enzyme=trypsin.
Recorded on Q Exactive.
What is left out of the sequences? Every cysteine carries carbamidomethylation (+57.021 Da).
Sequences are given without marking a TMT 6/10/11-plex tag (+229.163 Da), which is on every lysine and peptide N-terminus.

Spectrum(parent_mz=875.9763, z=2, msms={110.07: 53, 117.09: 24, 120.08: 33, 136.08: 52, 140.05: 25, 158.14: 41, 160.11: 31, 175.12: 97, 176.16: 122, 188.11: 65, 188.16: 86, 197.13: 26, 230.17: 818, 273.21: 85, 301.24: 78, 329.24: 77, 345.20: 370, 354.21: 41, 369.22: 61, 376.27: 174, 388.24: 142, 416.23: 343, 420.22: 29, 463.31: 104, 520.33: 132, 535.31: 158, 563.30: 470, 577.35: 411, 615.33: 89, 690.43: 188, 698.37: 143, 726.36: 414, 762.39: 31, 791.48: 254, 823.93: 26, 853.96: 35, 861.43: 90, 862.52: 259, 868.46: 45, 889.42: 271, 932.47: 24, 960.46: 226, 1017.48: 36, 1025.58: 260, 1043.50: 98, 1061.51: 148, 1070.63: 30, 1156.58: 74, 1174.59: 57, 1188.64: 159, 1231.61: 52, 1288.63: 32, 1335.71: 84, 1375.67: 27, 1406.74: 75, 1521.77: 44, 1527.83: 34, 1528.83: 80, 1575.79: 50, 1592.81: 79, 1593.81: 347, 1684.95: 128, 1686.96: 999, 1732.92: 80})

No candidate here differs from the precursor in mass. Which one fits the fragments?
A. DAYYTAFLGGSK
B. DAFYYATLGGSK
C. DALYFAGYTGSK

The answer is B.

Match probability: 0.99
What each peak is: 230.17 = cleaved tag; 563.30 = b3; 726.36 = b4; 577.35 = y4; 345.20 = b1; 416.23 = b2; 889.42 = b5; 1025.58 = y8; 862.52 = y7; 791.48 = y6; 960.46 = b6; 690.43 = y5; 376.27 = y1; 1188.64 = y9; 535.31 = a3; 1061.51 = b7; 698.37 = a4; 388.24 = a2; 520.33 = y3; 463.31 = y2; 1043.50 = b7-H2O; 861.43 = a5; 1335.71 = y10; 1406.74 = y11; 1156.58 = b8-H2O; 1174.59 = b8; 1231.61 = b9; 136.08 = Imm-Y; 120.08 = Imm-F; 1288.63 = b10; 1375.67 = b11; 932.47 = a6